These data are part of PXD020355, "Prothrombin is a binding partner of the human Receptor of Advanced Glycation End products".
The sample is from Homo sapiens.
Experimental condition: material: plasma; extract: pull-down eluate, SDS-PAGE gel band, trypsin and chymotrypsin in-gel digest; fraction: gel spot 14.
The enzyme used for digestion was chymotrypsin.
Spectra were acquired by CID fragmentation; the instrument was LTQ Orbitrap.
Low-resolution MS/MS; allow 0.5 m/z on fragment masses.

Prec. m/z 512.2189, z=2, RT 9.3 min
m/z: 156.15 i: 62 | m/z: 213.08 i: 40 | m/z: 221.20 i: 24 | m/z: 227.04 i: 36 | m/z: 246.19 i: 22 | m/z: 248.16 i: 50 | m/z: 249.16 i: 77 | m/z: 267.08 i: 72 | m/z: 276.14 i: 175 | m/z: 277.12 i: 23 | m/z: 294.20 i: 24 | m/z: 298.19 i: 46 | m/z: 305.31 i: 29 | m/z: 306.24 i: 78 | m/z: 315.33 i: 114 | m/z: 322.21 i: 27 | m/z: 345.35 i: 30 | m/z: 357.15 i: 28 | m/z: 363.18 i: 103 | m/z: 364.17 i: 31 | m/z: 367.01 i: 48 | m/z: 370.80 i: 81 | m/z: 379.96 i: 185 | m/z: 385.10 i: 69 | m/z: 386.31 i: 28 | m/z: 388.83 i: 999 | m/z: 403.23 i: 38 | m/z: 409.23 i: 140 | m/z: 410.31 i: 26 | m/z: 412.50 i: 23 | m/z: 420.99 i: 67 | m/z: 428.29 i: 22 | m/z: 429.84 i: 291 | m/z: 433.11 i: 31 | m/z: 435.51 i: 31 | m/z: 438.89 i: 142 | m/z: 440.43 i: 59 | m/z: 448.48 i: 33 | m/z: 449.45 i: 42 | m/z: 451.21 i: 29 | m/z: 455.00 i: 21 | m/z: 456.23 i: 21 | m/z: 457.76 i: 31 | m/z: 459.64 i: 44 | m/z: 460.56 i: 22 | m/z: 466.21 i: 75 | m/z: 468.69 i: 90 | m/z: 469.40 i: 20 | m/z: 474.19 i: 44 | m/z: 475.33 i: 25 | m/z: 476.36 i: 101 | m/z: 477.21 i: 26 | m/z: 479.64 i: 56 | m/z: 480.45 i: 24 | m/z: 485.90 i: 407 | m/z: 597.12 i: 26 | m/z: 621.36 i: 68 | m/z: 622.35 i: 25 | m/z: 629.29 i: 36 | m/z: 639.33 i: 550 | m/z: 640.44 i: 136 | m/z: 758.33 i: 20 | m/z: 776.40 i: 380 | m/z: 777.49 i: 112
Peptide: SC(cam)HETSRF - 99%
Molecular formula: C41H62N14O15S; Theoretical neutral mass: 1022.4240 Da; Precursor error: -0.7 ppm; Share of listed intensity explained: 55%; Cleavages seen: 6 of 7; Source protein: C4b-binding protein alpha chain (C4BPA, P04003); Position in protein: 398-405; Organism: Homo sapiens; Measured neutral mass: 1022.423 Da; Residues whose order the peaks leave open: E4-T5
Assignments:
ion	m/z
b2	248.16
y2	322.21
a3	357.15
y6-H2O++	379.96
b3	385.10
y6++	388.83
y3	409.23
y3 M+1	410.31
b7++	429.84
y7++	468.69
b5-H2O	597.12
y5-H2O	621.36
y5	639.33
y5 M+1	640.44
y6-H2O	758.33
y6	776.40
y6 M+1	777.49